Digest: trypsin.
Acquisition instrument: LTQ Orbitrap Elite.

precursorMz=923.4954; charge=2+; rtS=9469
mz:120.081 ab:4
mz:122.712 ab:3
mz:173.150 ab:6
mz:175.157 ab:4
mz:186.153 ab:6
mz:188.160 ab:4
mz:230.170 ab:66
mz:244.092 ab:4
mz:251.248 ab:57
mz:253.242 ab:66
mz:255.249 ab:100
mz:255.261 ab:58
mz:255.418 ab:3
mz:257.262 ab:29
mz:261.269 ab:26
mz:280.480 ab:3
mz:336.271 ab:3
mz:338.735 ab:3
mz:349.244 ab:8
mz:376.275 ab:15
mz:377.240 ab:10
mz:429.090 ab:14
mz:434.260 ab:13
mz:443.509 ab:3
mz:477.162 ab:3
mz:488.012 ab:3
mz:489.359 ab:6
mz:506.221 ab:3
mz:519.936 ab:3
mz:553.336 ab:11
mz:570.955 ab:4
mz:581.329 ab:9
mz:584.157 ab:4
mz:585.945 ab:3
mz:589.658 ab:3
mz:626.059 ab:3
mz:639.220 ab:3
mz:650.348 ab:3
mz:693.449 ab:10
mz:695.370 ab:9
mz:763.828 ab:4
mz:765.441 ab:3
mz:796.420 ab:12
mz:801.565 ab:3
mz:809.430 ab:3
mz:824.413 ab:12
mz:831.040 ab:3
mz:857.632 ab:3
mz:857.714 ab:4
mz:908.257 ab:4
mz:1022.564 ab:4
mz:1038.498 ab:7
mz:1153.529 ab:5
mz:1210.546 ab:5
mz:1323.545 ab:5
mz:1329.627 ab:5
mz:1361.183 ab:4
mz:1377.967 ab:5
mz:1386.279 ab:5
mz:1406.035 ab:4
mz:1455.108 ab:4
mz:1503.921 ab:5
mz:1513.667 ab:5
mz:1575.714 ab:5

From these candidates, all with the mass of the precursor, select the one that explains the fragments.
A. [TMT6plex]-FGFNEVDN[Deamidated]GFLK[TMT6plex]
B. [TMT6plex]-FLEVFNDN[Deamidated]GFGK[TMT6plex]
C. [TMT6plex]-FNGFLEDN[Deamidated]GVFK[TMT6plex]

[TMT6plex]-FGFNEVDN[Deamidated]GFLK[TMT6plex], listed as A. Matching b and y ions: 12 for A, 2 for B and 3 for C.

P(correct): 99%
Fragment ions: 120.08 -> F immonium; 230.17 -> cleaved tag; 349.24 -> a1; 376.28 -> y1; 377.24 -> b1; 434.26 -> b2; 489.36 -> y2; 553.34 -> a3; 581.33 -> b3; 693.45 -> y4; 695.37 -> b4; 796.42 -> a5; 824.41 -> b5; 1022.56 -> y7; 1038.50 -> b7; 1153.53 -> b8; 1210.55 -> b9